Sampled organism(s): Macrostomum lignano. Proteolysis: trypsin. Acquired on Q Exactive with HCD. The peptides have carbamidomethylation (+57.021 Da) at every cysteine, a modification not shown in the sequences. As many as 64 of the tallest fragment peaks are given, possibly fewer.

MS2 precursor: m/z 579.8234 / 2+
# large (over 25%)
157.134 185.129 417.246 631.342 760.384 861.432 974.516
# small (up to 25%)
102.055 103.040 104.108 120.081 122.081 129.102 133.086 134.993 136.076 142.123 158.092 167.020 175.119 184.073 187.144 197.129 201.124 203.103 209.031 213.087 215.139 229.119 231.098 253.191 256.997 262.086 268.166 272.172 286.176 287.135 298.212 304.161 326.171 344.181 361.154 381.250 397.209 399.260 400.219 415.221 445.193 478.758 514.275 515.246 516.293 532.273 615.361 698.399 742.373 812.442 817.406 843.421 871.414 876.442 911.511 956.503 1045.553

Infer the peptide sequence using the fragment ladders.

Taking the precursor at m/z 579.8234 with its charge of 2+, we get a neutral mass of 1157.632 Da.

y ladder (C-terminus first), start = water + proton (19.018):
y1 175.119: +156.101 = R
y2 304.161: +129.042 = E
y3 417.246: +113.085 = L/I
y4 532.273: +115.027 = D
y5 631.342: +99.069 = V
y6 760.384: +129.042 = E
y7 861.432: +101.048 = T
y8 974.516: +113.084 = L/I
y9 1045.553: +71.037 = A
Step from the last y ion to MH+: 113.09 = L/I

b ladder (N-terminus first), start = proton (1.007):
b2 185.129: +184.122 = perhaps A + L/I (order unknown)
b3 298.212: +113.083 = L/I
b4 399.260: +101.048 = T

The assignment is LAITEVDLER, and calculation gives its mass as 1157.629 Da. Telling L from I takes more than these masses.

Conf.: 99%
Peak identities:
immonium E	102.06
a2	157.13
y1-NH3	158.09
y1	175.12
b2	185.13
int(IT-CO)	187.14
int(IT-H2O)	197.13
int(EV-CO)	201.12
int(TE-CO)	203.10
int(TE-H2O)	213.09
int(IT)	215.14
int(EV)	229.12
int(TE)	231.10
int(AIT-H2O)	268.17
int(AIT)	286.18
y2-NH3	287.14
b3	298.21
y2	304.16
int(ITE-H2O)	326.17
int(ITE)	344.18
b4-H2O	381.25
b4	399.26
y3-NH3	400.22
int(AITE)	415.22
y3	417.25
int(TEVD)	445.19
y8-H2O++	478.76
y9-H2O++	514.28
y4-NH3	515.25
y4	532.27
y5	631.34
y6-H2O	742.37
y6	760.38
y7-H2O	843.42
y7	861.43
y8-H2O	956.50
y8	974.52
y9	1045.55